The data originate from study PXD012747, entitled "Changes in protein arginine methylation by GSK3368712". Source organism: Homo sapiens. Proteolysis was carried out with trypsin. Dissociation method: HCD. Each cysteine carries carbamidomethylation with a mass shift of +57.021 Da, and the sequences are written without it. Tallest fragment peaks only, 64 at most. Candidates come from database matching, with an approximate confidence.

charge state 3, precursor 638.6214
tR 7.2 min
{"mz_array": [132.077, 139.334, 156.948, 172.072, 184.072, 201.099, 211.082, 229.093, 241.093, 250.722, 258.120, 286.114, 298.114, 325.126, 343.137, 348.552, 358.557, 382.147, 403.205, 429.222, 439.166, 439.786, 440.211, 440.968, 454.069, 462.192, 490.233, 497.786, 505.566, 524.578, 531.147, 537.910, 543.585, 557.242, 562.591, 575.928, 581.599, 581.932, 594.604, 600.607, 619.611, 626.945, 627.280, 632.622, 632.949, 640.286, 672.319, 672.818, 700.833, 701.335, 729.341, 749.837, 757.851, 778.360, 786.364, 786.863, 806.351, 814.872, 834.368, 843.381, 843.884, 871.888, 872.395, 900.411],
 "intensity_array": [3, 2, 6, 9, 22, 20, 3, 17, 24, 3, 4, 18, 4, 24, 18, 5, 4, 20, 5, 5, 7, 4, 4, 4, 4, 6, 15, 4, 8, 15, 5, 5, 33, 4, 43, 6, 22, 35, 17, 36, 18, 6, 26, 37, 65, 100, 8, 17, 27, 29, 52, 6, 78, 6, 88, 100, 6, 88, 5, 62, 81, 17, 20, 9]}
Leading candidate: GGGGGGGGGGGGGR[Methyl]GGGGFHSGGNR
How sure: strong, 90%
Mods: methylation on R14; Elemental formula: C73H112N34O28; Theoretical neutral mass: 1912.8385 Da; Mass error: +2.0 ppm; Intensity explained: 71%; Bonds covered: 12 of 24; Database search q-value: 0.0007; Observed mass: 1912.842 Da
Fragment annotation:
y19 2+ isotope	786.86
y20 2+	814.87
y19 2+	786.36
y21 2+ isotope	843.88
y18 2+	757.85
precursor-NH3 3+	632.95
y21 2+	843.38
y17 2+	729.34
precursor-H2O 3+	632.62
y23 3+	600.61
y22 3+ isotope	581.93
y16 2+ isotope	701.34
y16 2+	700.83
b6-H2O	325.13
y22 3+	581.60
b7-H2O	382.15
a4	201.10
y22 2+ isotope	872.40
b5	286.11
y24 3+	619.61
b6	343.14
b4	229.09
y22 2+	871.89
y5	490.23
b3	172.07
y23 2+	900.41
y15 2+	672.32
b8-H2O	439.17
y4	403.21
a5	258.12
b4-H2O	211.08